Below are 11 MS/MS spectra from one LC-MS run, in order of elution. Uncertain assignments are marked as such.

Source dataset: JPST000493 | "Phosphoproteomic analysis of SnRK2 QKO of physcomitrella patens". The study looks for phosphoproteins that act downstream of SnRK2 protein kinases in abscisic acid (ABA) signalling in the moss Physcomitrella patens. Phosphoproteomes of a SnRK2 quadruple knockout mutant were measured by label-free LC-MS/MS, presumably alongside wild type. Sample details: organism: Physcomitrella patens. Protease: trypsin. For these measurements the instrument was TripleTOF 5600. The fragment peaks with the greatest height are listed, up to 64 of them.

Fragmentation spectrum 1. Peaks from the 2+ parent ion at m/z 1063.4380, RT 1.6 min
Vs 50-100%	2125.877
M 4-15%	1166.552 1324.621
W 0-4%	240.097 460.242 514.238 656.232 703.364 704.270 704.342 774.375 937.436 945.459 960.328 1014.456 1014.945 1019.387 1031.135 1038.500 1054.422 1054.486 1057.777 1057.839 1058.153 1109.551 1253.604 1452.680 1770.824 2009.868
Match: TS(+79.97)SGNM(+15.99)GAASGATYAGWQGQK (confidence 30%); T(+79.97)SSGNM(+15.99)GAASGATYAGWQGQK (confidence 30%); TSS(+79.97)GNM(+15.99)GAASGATYAGWQGQK (confidence 30%)
The doubt is over which residue is modified.
Peak labels, assuming the first: 1324.62: y13 | 1166.55: y11 | 1253.60: y12 | 960.33: b10 | 1038.50: y9 | 703.36: y6 | 774.38: y7 | 1054.42: p-H2O++ | 704.27: b8-H3PO4 | 937.44: y8 | 1014.46: p-H3PO4++ | 1109.55: y10 | 1452.68: y15

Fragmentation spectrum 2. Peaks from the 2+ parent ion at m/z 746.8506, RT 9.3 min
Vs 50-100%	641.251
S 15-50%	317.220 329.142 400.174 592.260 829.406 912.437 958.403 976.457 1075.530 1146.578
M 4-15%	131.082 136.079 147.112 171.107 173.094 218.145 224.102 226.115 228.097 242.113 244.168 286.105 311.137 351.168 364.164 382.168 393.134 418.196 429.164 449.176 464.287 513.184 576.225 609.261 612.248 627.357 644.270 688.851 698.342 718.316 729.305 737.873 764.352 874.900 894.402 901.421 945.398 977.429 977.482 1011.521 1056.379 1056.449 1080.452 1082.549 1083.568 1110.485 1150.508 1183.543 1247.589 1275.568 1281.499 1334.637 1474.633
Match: SASTAVM(+15.99)SDYFVAK (confidence 99%)
Elemental formula: C65H101N15O23S
Monoisotopic mass: 1491.6915 Da
Cleavages seen: 11 of 13
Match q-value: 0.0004
Peak labels: 976.46: y8 | 829.41: y7 | 1075.53: y9 | 329.14: b4-H2O | 317.22: y3 | 1146.58: y10 | 627.36: y5 | 1011.52: y9-CH4SO | 1334.64: y12 | 418.20: b5 | 464.29: y4 | 1247.59: y11 | 131.08: a2 | 147.11: y1 | 228.10: b3-H2O | 449.18: int. VM(+15.99)SD | 136.08: immonium Y | 1275.57: b12

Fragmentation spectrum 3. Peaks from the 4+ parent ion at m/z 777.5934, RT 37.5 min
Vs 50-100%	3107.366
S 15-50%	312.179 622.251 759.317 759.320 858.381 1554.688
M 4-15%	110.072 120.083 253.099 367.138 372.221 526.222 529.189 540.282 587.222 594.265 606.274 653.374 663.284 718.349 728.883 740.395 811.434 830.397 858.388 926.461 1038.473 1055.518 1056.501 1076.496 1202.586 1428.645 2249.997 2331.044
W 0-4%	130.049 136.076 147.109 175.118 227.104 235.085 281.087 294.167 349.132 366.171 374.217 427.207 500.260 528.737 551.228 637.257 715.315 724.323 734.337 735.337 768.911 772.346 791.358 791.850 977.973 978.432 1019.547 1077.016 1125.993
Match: HDNPSAHVPTPTSGS(+79.97)NPEFEDASLIDHR (confidence 35%); HDNPSAHVPTPTS(+79.97)GSNPEFEDASLIDHR (confidence 35%); HDNPSAHVPTPT(+79.97)SGSNPEFEDASLIDHR (confidence 20%); HDNPSAHVPT(+79.97)PTSGSNPEFEDASLIDHR (confidence 10%)
The doubt is over which residue is modified.
Peak labels, assuming the first: 3107.37: p | 312.18: y2 | 622.25: b6 | 759.32: b7 | 2250.00: y20 | 858.39: b8 | 110.07: immonium H | 1055.52: y9 | 740.40: y6 | 811.43: y7 | 926.46: y8 | 367.14: b3 | 830.40: a8 | 1202.59: y10 | 2331.04: y21-H2O | 1038.47: b10-H2O | 120.08: immonium F | 1076.50: y20-H3PO4++ | 653.37: y5 | 1056.50: b10 | 540.28: y4 | 594.27: a6 | 349.13: b3-H2O | 427.21: y3 | 227.10: int. PE | 978.43: b27+++ | 175.12: y1 | 294.17: y2-H2O | 528.74: b10++ | 734.34: b15-H3PO4++ | 791.36: b16-H3PO4++ | 235.09: b2-H2O | 551.23: b5

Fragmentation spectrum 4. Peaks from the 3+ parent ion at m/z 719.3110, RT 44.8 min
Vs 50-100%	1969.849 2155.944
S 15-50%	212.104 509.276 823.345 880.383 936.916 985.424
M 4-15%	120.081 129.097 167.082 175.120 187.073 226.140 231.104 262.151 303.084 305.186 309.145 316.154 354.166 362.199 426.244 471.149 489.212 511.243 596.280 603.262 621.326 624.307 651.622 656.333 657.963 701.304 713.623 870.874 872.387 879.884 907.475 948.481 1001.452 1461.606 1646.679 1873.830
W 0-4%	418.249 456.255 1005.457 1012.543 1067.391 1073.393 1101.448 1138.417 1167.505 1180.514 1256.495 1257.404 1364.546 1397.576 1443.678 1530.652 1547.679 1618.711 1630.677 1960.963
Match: ADPPPEESQAPQAQT(+79.97)AAAEAP (confidence 60%)
Peak labels: 1969.85: b19 | 823.35: b8 | 187.07: b2 | 511.24: y6-H2O | 713.62: p-NH3+++ | 316.15: y3

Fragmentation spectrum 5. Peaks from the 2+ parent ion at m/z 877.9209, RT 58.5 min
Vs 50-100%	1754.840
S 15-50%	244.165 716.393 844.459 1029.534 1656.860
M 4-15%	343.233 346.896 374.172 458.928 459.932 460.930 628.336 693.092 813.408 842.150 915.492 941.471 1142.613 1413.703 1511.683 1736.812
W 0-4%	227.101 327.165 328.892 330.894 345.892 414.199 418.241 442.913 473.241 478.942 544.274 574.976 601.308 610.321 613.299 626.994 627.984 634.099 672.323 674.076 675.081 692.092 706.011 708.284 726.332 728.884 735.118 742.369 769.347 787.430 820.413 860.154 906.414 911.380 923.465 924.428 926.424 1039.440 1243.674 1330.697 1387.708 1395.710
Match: S(+79.97)LSGSTLNAGAPEFVPK (confidence 60%); SLS(+79.97)GSTLNAGAPEFVPK (confidence 35%)
The doubt is over which residue is modified.
Peak labels, assuming the first: 1754.84: p | 244.17: y2 | 716.39: y6 | 844.46: y8 | 1029.53: y10 | 915.49: y9 | 1142.61: y11 | 1511.68: b15 | 1413.70: b15-H3PO4 | 941.47: b11-H3PO4 | 343.23: y3 | 374.17: int. PEF | 628.34: b7-H3PO4 | 813.41: b9-H3PO4 | 787.43: y7 | 1243.67: y12 | 473.24: int. PEFV | 327.17: b4-H3PO4 | 742.37: b8-H3PO4 | 414.20: b5-H3PO4 | 1039.44: b11 | 708.28: b7-H2O | 1387.71: y14 | 911.38: b9 | 728.88: y15-H2O++ | 1330.70: y13

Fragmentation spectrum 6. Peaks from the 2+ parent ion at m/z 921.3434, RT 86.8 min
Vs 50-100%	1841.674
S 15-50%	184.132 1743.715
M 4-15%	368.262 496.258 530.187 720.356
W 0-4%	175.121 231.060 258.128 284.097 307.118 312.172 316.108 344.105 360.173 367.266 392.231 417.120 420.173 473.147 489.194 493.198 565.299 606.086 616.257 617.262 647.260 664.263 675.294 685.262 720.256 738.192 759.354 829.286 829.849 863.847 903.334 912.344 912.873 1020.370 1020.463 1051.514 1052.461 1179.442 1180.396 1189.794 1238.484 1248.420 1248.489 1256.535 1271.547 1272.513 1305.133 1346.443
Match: (+42.01)-ADDEGYEYGHS(+79.97)PSHR (confidence 80%); (+42.01)-ADDEGY(+79.97)EYGHSPSHR (confidence 10%)
The doubt is over which residue is modified.
Peak labels, assuming the first: 496.26: y4 | 759.35: y7-H3PO4 | 685.26: y11++ | 912.34: p-H2O++ | 1248.42: b11-H3PO4 | 175.12: y1 | 420.17: y7-H2O++ | 473.15: b4 | 344.11: b3 | 312.17: y2 | 1179.44: b10 | 1346.44: b11 | 316.11: a3 | 1271.55: y11-H3PO4

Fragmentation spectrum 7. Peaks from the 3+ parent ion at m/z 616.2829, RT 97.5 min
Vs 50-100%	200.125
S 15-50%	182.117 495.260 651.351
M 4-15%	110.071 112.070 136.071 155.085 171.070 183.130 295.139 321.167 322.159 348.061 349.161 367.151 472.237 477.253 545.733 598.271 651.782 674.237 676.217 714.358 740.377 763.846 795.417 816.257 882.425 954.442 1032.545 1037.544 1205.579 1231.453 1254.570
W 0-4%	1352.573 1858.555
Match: TSDQLVS(+79.97)PGSGSGVPGGHK (confidence 50%); TS(+79.97)DQLVSPGSGSGVPGGHK (confidence 5%)
The doubt is over which residue is modified.
Peak labels, assuming the first: 495.26: y5 | 651.35: y7 | 349.16: int. PGGH | 882.43: y10 | 651.78: y14++ | 763.85: y16-NH3++ | 795.42: y9 | 110.07: immonium H | 954.44: b10-H3PO4 | 1254.57: b14-H3PO4 | 1352.57: b14

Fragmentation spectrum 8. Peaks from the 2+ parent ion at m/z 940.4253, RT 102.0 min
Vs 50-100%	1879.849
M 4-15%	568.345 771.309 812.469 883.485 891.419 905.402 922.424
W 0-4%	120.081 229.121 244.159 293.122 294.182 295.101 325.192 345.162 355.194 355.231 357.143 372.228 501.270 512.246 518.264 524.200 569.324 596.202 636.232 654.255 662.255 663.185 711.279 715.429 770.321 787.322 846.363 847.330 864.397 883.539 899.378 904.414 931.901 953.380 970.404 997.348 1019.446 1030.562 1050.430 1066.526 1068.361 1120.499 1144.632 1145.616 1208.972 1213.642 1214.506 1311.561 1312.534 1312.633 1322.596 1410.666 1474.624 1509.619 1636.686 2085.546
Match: SGFNYS(+79.97)GGFAPFPVQPK (confidence 85%); S(+79.97)GFNYSGGFAPFPVQPK (confidence 10%)
The doubt is over which residue is modified.
Elemental formula: C86H119N20O26P
Monoisotopic mass: 1878.8342 Da
Cleavages seen: 7 of 16
Peak labels, assuming the first: 1879.85: p | 812.47: y7 | 568.35: y5 | 120.08: immonium F | 970.40: b10-H3PO4 | 372.23: y3 | 931.90: p-NH3++ | 899.38: b9-H3PO4 | 1636.69: b15 | 1213.64: y12-H3PO4 | 355.19: y3-NH3 | 1030.56: y9 | 997.35: b9 | 1410.67: b14-H3PO4 | 1144.63: y11

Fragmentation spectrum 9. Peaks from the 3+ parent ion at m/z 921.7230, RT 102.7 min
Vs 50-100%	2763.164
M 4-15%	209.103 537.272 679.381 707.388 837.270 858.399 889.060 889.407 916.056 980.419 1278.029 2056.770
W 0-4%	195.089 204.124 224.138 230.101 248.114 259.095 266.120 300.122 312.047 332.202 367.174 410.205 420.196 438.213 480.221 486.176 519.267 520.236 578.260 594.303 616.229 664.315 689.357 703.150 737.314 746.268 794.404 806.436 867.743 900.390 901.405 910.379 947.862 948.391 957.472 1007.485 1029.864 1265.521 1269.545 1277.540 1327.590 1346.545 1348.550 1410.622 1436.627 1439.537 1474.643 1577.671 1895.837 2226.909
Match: AHGTAVGLPSDADM(+15.99)GNS(+79.97)EVGHNAM(+15.99)GAGK (confidence 95%)
Elemental formula: C107H172N35O45PS2
Monoisotopic mass: 2762.1426 Da
Cleavages seen: 11 of 27
Peak labels: 2763.16: p | 707.39: b8 | 537.27: b6 | 2056.77: y20 | 209.10: b2 | 916.06: p-NH3+++ | 1278.03: y26++ | 889.06: p-H3PO4+++ | 858.40: y9 | 438.21: b5 | 594.30: b7 | 266.12: b3 | 519.27: b6-H2O | 900.39: p-CH4SO+++ | 2226.91: y22 | 737.31: y15-H3PO4++ | 420.20: b5-H2O | 367.17: b4 | 664.32: y7 | 957.47: y10 | 1269.55: y13-H3PO4 | 578.26: y12-H3PO4++ | 248.11: b3-H2O | 300.12: int. PSD | 1346.55: y27++

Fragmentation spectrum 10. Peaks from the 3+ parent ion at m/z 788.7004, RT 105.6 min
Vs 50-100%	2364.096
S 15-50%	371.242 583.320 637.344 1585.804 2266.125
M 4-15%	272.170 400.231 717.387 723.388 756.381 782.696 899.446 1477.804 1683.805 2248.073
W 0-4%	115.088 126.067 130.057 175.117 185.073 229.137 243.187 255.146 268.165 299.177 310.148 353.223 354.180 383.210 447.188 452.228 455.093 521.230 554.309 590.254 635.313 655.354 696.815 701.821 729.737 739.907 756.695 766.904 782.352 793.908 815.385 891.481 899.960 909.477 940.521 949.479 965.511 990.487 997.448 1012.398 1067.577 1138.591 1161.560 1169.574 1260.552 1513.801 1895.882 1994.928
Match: VGSRPGTPGGVS(+79.97)S(+79.97)RPQTPDVPR (confidence 25%); VGSRPGTPGGVSS(+79.97)RPQT(+79.97)PDVPR (confidence 25%); VGSRPGTPGGVS(+79.97)SRPQT(+79.97)PDVPR (confidence 20%); VGSRPGT(+79.97)PGGVSS(+79.97)RPQTPDVPR (confidence 5%)
The doubt is over which residue is modified.
Peak labels, assuming the first: 2364.10: p | 637.34: b7-H2O | 371.24: y3 | 583.32: y5 | 1683.81: b17-H3PO4 | 782.70: p-H2O+++ | 272.17: y2 | 400.23: b4 | 1895.88: b19-H3PO4 | 255.15: y2-NH3 | 655.35: b7 | 965.51: b11 | 997.45: b19++ | 1994.93: b20-H3PO4 | 383.21: b4-NH3 | 891.48: y8-H2O | 909.48: y8 | 175.12: y1 | 554.31: b6

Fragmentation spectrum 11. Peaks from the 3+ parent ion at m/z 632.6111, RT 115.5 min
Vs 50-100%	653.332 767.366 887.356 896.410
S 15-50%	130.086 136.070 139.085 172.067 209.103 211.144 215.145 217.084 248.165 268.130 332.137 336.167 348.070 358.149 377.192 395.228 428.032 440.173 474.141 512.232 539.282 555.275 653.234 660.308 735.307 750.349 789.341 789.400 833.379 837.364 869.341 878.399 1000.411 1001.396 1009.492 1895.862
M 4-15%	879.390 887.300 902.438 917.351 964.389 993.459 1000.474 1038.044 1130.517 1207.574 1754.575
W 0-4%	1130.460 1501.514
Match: AHS(+79.97)PPTSELENNGSFTK (confidence 85%); AHSPPTS(+79.97)ELENNGSFTK (confidence 10%)
The doubt is over which residue is modified.
Elemental formula: C77H119N22O32P
Monoisotopic mass: 1894.8098 Da
Cleavages seen: 6 of 16
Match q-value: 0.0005
Peak labels, assuming the first: 767.37: y7 | 896.41: y8 | 878.40: y8-H2O | 512.23: int. PPTSE | 1009.49: y9 | 209.10: b2 | 395.23: y3 | 660.31: b7-H3PO4 | 539.28: y5 | 130.09: y1-NH3 | 1000.41: b9 | 879.39: y8-NH3 | 902.44: b9-H3PO4